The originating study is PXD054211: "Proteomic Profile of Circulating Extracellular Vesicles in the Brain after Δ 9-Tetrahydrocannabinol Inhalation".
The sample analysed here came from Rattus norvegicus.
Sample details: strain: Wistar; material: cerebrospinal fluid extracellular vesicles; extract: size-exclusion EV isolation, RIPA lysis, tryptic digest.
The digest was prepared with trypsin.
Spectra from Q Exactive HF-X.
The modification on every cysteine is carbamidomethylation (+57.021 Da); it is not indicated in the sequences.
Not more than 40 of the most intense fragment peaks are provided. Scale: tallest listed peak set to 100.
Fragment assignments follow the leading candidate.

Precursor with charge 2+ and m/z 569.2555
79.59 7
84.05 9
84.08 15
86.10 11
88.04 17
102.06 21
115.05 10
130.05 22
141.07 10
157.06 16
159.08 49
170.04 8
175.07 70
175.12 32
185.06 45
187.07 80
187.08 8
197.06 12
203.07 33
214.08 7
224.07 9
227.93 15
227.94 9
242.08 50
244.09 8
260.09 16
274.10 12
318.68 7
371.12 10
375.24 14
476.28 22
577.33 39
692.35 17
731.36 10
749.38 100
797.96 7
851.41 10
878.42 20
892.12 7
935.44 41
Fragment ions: 175.12 y1 +R, 375.24 y3 +SL, 476.28 y4 +T, 577.33 y5 +T, 692.35 y6 +D, 749.38 y7 +G, 878.42 y8 +E, 935.44 y9 +G, 203.07 b2 +DS, 260.09 b3 +G, 185.06 b2-18, 242.08 b3-18, 371.12 b4-18, 88.04 a1, 175.07 a2, 159.08 internal GE-28, 187.07 internal GE, 244.09 internal GEG, 274.10 internal SGE, 84.05 E-18 immonium, 86.10 L/I immonium, 102.06 E immonium
Peptide matches:
#1 DSGEGDTTSLR: confident, 99%
Precursor error: +1.7 ppm; Backbone bonds with an ion: 8 of 10; Protein match: Ankyrin 1 (Ank1, A0A8I5ZJ94); Residues: 1202-1212; Organism: Rattus norvegicus; Measured neutral mass: 1136.496 Da; Residues whose order the peaks leave open: D1-S2, S9-L10